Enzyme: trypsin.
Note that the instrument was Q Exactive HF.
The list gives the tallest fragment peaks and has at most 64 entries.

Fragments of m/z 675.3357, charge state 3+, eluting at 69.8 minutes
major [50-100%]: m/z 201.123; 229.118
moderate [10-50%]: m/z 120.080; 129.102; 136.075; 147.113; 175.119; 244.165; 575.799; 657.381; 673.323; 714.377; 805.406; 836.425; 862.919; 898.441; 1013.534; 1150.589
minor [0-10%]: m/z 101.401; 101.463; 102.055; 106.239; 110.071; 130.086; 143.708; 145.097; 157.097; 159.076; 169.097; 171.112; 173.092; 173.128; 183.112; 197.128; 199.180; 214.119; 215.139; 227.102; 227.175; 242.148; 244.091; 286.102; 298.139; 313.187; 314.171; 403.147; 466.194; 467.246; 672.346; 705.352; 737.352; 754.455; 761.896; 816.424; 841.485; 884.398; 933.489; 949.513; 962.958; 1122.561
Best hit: VEADSIC(cam)VHGDSPGAVAIAR - 99%
Modified residues: carbamidomethylation on C7 | Monoisotopic mass: 2022.9793 Da | Precursor error: +3.0 ppm | Explained intensity: 49% | Bonds covered: 11 of 19 | Precursor neutral mass: 2022.985 Da
Assigned peaks:
mz,ion
102.055,Imm-E
110.071,Imm-H
171.112,internal AV
175.119,y(1)
201.123,a(2)
229.118,b(2)
242.148,internal AVA
403.147,internal EADS
575.799,y(12)++
705.352,y(14)++
754.455,y(8)
761.896,y(15)++
805.406,y(16)++
841.485,y(9)
862.919,y(17)++
898.441,y(18)++
962.958,y(19)++
1013.534,y(11)
1150.589,y(12)